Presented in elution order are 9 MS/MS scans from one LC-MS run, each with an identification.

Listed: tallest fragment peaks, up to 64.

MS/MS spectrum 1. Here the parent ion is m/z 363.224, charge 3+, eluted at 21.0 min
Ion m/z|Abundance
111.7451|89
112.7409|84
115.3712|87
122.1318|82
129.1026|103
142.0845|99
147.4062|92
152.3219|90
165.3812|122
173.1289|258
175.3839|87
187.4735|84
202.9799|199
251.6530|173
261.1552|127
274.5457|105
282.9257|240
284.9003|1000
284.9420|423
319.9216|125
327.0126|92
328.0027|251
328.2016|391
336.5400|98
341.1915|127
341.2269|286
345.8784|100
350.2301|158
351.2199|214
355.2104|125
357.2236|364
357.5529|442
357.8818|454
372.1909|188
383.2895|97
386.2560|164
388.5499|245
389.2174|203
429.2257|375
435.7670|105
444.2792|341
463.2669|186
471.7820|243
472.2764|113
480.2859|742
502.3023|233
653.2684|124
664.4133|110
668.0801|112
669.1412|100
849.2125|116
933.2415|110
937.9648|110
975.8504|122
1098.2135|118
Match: SIRTKLQNK
Match confidence: 0.98
PTMs: none; Intensity explained: 27%; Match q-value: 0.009; Measured neutral mass: 1086.650 Da
Interpreted peaks:
- y2, 261.1552
- y3, 389.2174
- y4, 502.3023
- y4²⁺, 251.6530
- y7²⁺, 444.2792
- b3, 357.2236
- b6²⁺, 350.2301
- y1-H2O, 129.1026
- y3-NH3, 372.1909
- y7-NH3²⁺, 435.7670
- b6-H2O²⁺, 341.2269
- a2, 173.1289
- precursor-NH3³⁺, 357.5529

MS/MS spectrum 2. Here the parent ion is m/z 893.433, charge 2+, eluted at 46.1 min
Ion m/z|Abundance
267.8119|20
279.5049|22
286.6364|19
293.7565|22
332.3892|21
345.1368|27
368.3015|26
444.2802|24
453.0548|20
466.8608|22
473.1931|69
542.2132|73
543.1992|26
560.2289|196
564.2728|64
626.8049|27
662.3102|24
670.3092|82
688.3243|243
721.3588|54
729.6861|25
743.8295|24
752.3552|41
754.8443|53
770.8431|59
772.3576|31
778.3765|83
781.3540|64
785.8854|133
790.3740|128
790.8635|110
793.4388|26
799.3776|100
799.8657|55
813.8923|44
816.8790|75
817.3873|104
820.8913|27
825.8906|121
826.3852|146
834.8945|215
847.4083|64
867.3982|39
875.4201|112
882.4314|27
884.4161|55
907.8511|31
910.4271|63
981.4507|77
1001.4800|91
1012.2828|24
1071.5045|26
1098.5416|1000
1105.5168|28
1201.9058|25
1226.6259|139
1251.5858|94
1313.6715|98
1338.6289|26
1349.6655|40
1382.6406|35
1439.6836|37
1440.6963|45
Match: SQEQSKPPGPSGASTSAAV
Match confidence: 0.99
PTMs: none; Intensity explained: 71%; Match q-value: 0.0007; Measured neutral mass: 1784.851 Da
Interpreted peaks:
- y10, 847.4083
- y12, 1001.4800
- y13, 1098.5416
- y14, 1226.6259
- y15, 1313.6715
- y16²⁺, 721.3588
- y17²⁺, 785.8854
- b3, 345.1368
- b4, 473.1931
- b5, 560.2289
- b6, 688.3243
- b8, 882.4314
- b13, 1251.5858
- b14, 1338.6289
- b15, 1439.6836
- b17²⁺, 799.3776
- b18²⁺, 834.8945
- b5-H2O, 542.2132
- b5-NH3, 543.1992
- b6-H2O, 670.3092
- b11-H2O, 1105.5168
- b16-H2O²⁺, 754.8443
- b17-H2O²⁺, 790.3740
- b17-NH3²⁺, 790.8635
- b18-H2O²⁺, 825.8906
- b18-NH3²⁺, 826.3852
- precursor-H2O²⁺, 884.4161
- b15+i, 1440.6963

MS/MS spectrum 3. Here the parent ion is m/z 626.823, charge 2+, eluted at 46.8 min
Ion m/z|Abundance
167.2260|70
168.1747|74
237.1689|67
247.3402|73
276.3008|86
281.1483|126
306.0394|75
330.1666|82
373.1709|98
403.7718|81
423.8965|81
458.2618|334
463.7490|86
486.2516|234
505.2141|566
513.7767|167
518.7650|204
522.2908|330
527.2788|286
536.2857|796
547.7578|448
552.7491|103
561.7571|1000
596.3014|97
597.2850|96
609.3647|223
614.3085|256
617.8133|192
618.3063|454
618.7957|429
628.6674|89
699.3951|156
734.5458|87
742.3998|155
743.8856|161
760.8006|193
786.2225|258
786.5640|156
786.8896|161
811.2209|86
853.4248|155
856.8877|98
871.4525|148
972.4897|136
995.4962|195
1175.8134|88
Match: KEDIQKETVY
Match confidence: 0.99
PTMs: none; Intensity explained: 36%; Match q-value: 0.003; Measured neutral mass: 1251.631 Da
Interpreted peaks:
- y2, 281.1483
- y8, 995.4962
- b3, 373.1709
- b4, 486.2516
- b5, 614.3085
- b6, 742.3998
- b7, 871.4525
- b8, 972.4897
- b9²⁺, 536.2857
- b5-H2O, 596.3014
- b5-NH3, 597.2850
- b7-H2O, 853.4248
- b9-H2O²⁺, 527.2788
- precursor-H2O²⁺, 617.8133
- precursor-NH3²⁺, 618.3063

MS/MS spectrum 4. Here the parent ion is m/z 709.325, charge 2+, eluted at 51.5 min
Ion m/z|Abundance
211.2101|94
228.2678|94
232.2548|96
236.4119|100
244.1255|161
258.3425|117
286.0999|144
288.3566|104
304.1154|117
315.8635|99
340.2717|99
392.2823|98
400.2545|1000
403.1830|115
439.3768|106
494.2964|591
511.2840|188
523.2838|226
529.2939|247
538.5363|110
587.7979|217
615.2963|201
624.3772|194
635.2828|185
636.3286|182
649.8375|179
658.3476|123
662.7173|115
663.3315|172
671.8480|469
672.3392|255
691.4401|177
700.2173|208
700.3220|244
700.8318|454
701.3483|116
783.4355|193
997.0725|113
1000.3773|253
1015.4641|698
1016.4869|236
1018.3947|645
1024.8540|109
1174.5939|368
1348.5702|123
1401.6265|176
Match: STDVGNDAEEPKGV
Match confidence: 0.90
PTMs: none; Intensity explained: 39%; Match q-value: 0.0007; Measured neutral mass: 1416.635 Da
Interpreted peaks:
- y4, 400.2545
- y5, 529.2939
- y6, 658.3476
- y10, 1015.4641
- y12²⁺, 615.2963
- b3, 304.1154
- b4, 403.1830
- b10, 1018.3947
- y5-H2O, 511.2840
- b3-H2O, 286.0999
- b10-H2O, 1000.3773
- precursor-H2O²⁺, 700.3220

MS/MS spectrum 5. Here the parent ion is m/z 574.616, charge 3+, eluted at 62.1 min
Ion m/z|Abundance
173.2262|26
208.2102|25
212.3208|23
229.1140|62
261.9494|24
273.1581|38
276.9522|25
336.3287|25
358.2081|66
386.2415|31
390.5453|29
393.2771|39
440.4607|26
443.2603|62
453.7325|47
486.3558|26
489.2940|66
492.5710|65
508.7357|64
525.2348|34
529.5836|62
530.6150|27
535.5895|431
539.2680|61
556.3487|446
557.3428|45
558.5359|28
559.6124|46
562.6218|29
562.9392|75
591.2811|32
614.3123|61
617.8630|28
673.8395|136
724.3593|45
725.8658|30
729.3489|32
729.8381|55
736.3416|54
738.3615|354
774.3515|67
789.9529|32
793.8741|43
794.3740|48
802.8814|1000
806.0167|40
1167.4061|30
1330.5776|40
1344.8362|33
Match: LHEDKKYYPTAEEV
Match confidence: 0.90
PTMs: none; Intensity explained: 46%; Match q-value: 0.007; Measured neutral mass: 1720.826 Da
Interpreted peaks:
- y10²⁺, 614.3123
- y12²⁺, 736.3416
- b8²⁺, 539.2680
- b11²⁺, 673.8395
- b12²⁺, 738.3615
- b13²⁺, 802.8814
- y2-H2O, 229.1140
- b12-H2O²⁺, 729.3489
- b12-NH3²⁺, 729.8381
- b13-H2O²⁺, 793.8741
- b13-NH3²⁺, 794.3740
- int. YYPT, 525.2348

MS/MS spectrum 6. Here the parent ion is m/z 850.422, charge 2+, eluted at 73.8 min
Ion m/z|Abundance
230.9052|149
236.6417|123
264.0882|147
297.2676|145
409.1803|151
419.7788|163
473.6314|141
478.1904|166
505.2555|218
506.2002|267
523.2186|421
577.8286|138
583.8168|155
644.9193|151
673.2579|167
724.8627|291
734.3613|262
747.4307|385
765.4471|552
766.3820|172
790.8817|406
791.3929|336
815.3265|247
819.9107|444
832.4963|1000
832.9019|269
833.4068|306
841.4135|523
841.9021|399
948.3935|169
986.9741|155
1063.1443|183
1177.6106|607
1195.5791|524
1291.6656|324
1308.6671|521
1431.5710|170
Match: HAAENPGKYNILGTNT
Match confidence: 0.90
PTMs: none; Intensity explained: 43%; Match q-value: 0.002; Measured neutral mass: 1698.829 Da
Interpreted peaks:
- y5, 505.2555
- y11, 1177.6106
- y12, 1291.6656
- b4, 409.1803
- b5, 523.2186
- b11, 1195.5791
- b12, 1308.6671
- b15²⁺, 790.8817
- b5-NH3, 506.2002
- b14-H2O²⁺, 724.8627
- precursor-H2O²⁺, 841.4135
- precursor-NH3²⁺, 841.9021

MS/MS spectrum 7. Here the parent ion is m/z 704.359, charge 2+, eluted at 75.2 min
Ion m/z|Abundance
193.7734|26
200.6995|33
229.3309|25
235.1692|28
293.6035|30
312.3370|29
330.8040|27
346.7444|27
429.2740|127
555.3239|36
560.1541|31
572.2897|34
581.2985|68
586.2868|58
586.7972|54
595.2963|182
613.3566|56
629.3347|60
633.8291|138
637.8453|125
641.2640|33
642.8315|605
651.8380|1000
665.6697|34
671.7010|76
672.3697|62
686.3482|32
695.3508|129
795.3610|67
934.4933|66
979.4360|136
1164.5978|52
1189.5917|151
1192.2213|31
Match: GSVTEHPSPSPLLS
Match confidence: 0.90
PTMs: none; Intensity explained: 72%; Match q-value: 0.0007; Measured neutral mass: 1406.703 Da
Interpreted peaks:
- y4, 429.2740
- y6, 613.3566
- y9, 934.4933
- y11, 1164.5978
- b8, 795.3610
- b10, 979.4360
- b12, 1189.5917
- b12²⁺, 595.2963
- b13²⁺, 651.8380
- b12-H2O²⁺, 586.2868
- b13-H2O²⁺, 642.8315
- precursor-H2O²⁺, 695.3508

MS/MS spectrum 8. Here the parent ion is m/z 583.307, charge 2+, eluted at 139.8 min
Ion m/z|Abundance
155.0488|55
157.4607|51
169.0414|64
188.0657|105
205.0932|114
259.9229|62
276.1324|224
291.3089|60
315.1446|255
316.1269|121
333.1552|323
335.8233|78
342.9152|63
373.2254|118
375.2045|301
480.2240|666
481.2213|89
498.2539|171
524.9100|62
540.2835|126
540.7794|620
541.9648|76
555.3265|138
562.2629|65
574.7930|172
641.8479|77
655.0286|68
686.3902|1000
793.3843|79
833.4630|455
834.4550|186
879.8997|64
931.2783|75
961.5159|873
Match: KIMDVVFQW
Match confidence: 0.98
PTMs: none; Intensity explained: 68%; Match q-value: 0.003; Measured neutral mass: 1164.599 Da
Interpreted peaks:
- y1, 205.0932
- y2, 333.1552
- y3, 480.2240
- y6, 793.3843
- b3, 373.2254
- b6, 686.3902
- b7, 833.4630
- b8, 961.5159
- y2-H2O, 315.1446
- y2-NH3, 316.1269
- y4-NH3, 562.2629
- precursor-NH3²⁺, 574.7930
- int. FQ, 276.1324
- int. VFQ, 375.2045

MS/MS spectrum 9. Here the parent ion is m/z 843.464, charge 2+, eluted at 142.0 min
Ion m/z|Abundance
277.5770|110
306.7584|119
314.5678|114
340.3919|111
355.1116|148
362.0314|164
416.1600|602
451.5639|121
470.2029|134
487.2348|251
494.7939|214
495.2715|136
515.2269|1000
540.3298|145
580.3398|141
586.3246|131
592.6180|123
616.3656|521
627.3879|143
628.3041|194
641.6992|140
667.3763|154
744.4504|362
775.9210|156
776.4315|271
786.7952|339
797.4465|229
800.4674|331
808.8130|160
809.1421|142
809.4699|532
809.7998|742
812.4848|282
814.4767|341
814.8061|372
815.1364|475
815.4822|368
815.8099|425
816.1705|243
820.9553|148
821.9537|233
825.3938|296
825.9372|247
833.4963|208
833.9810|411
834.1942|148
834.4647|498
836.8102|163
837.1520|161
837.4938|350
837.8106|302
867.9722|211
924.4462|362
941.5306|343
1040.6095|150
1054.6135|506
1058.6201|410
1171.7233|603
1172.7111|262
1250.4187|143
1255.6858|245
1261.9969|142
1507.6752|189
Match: [+42.0106]-MQNVINTVKGKALEV
Match confidence: 0.90
PTMs: acetylation on the N-terminus; Intensity explained: 29%; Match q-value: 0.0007; Measured neutral mass: 1684.913 Da
Interpreted peaks:
- y6, 616.3656
- y7, 744.4504
- y10, 1058.6201
- b3, 416.1600
- b4, 515.2269
- b5, 628.3041
- b11, 1255.6858
- y10-H2O, 1040.6095
- b7-H2O, 825.3938
- b8-H2O, 924.4462
- b14-H2O²⁺, 775.9210
- a4, 487.2348
- precursor-H2O²⁺, 834.4647

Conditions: Sample: Homo sapiens. Experimental condition: material: peripheral blood mononuclear cells; clinical group: acute myeloid leukemia; extract: HLA-bound peptides (immunoprecipitation). No protease was added before measurement. Fragmentation = CID.